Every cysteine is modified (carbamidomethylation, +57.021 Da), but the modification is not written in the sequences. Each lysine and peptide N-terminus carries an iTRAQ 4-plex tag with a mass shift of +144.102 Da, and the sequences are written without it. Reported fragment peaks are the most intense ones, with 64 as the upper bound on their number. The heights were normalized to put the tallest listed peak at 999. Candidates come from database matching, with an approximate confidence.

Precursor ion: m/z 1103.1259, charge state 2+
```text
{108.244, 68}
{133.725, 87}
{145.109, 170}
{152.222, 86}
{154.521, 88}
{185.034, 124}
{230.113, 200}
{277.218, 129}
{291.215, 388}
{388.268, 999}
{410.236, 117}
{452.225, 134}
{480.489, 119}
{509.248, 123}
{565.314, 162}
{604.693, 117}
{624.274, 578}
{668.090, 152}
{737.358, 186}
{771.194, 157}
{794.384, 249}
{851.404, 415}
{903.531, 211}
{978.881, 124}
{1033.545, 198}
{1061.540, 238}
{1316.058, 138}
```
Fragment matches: y1 +K = 291.215, y2 +P = 388.268, b3 +GSY = 452.225, b4 +G = 509.248, b5 +D = 624.274, b6 +L = 737.358, b7 +G = 794.384, b8 +G = 851.404, b10 +PI = 1061.540, a10 = 1033.545, internal TQ = 230.113, intact tag = 145.109
Candidates, best first:
1. GSYGDLGGPIITTQVTIPK: secure, 99%
Modified residues: only the fixed ones | Formula: C94[13C]6H165N23[15N]2O30 | Cleavages seen: 9 of 18 | Protein: Heterogeneous nuclear ribonucleoprotein K (Hnrnpk, P61979) | Residues: 378-396 | Observed mass: 2204.237 Da | Order not fixed by the main ion series: G1-Y3, P9-I10, I11-I17

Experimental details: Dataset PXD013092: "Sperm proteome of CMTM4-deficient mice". Material from Mus musculus was analysed. Enzyme used for proteolysis: trypsin. Source instrument: Q Exactive.